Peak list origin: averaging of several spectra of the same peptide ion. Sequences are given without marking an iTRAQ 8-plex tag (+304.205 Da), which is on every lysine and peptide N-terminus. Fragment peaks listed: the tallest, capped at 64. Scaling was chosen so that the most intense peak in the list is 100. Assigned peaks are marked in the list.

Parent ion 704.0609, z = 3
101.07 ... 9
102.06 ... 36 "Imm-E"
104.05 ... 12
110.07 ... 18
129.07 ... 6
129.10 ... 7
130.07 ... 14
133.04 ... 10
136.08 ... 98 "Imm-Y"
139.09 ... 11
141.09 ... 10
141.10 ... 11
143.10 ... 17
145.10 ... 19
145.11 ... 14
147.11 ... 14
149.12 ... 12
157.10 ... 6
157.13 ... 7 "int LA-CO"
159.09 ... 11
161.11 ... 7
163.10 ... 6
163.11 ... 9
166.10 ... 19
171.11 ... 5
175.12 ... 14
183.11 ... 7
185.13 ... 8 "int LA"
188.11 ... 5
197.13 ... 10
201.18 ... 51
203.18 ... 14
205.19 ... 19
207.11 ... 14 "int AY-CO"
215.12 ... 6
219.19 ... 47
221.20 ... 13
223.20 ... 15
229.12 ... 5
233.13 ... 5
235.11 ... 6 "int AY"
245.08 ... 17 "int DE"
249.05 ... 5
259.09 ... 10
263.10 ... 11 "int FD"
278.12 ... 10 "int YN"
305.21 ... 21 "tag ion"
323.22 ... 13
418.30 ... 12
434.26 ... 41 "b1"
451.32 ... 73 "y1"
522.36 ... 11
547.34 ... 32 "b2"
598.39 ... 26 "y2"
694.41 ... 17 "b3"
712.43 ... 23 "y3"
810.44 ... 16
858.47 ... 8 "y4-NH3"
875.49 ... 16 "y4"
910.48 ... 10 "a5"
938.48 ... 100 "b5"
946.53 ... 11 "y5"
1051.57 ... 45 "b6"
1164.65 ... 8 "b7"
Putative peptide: EIFDEILAYNFK (very high)
Elemental formula: C86[13C]14H152N20[15N]2O27; Monoisotopic mass: 2109.1608 Da; Bond coverage: 10 of 11; Residues the ladder does not order: D4-E5

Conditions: Origin (species): Escherichia coli. The method of fragmentation was HCD.